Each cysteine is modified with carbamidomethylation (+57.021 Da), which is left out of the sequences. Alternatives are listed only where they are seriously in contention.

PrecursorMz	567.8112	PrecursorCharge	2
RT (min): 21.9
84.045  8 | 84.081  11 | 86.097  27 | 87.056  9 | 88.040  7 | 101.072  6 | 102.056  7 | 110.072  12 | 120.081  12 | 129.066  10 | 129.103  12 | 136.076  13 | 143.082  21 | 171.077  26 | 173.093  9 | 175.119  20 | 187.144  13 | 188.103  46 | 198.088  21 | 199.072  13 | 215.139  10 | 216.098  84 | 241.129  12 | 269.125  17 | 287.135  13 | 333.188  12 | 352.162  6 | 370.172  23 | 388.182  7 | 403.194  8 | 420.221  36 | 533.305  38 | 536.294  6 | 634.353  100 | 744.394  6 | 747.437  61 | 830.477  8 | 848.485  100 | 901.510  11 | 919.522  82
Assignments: 175.12 y1, 333.19 y3, 420.22 y4, 533.31 y5, 634.35 y6, 747.44 y7, 848.49 y8, 919.52 y9, 216.10 b2, 287.14 b3, 388.18 b4, 403.19 y4-17, 830.48 y8-18, 901.51 y9-18, 198.09 b2-18, 199.07 b2-17, 269.13 b3-18, 370.17 b4-18, 87.06 a1, 188.10 a2, 173.09 internal TA, 187.14 internal TL-28, 215.14 internal TL, 86.10 immonium L/I
Rank 1: NTATLTISGTR
Estimated confidence: confident
Formula: C46H83N15O18
Share of listed intensity explained: 81%
Cleavages seen: 8 of 10
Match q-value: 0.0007
From protein: Ig-like domain-containing protein (A0A452SXD3)
Measured neutral mass: 1133.608 Da
Termini: one end was not made by the enzyme
Stretches of unproven order: N1-T2, G9-T10

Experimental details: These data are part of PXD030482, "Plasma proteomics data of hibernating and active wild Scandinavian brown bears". The sample originates from Ursus arctos arctos. The sample: material: blood plasma (EDTA); extract: 50K MWCO filter permeate. The sample was digested using trypsin. MS instrument: Q Exactive HF | fragmentation: HCD.